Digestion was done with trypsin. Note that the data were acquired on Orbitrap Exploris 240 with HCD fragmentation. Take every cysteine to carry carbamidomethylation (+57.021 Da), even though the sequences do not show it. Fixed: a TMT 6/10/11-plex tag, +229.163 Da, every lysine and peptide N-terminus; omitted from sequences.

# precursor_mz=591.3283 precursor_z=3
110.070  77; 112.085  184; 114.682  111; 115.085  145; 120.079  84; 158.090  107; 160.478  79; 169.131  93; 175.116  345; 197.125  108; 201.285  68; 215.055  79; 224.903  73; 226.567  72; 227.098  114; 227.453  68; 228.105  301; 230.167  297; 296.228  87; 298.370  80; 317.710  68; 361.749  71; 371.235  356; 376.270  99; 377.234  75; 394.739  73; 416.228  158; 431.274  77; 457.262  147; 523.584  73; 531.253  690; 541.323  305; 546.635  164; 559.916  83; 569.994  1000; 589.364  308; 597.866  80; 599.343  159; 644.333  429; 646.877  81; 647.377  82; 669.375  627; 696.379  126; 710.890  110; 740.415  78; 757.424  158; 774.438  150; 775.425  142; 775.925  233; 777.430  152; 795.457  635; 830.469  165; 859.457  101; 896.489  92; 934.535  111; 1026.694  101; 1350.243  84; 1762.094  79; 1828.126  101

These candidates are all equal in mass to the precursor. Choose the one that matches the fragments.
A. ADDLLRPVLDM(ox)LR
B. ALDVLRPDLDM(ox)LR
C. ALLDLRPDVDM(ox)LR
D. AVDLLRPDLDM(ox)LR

A

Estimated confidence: very strong
Peak labels: 175.116 = y(1), 859.457 = y(7), 416.228 = b(2), 531.253 = b(3), 644.333 = b(4), 757.424 = b(5), 457.262 = b(6)++, 669.375 = b(10)++, 158.090 = y(1)-NH3, 371.235 = y(3)-CH4SO, 599.343 = y(5)-CH4SO, 795.457 = y(7)-CH4SO, 896.489 = b(6)-NH3, 569.994 = prec-CH4SO+++, 112.085 = imm(R-NH3), 230.167 = whole tag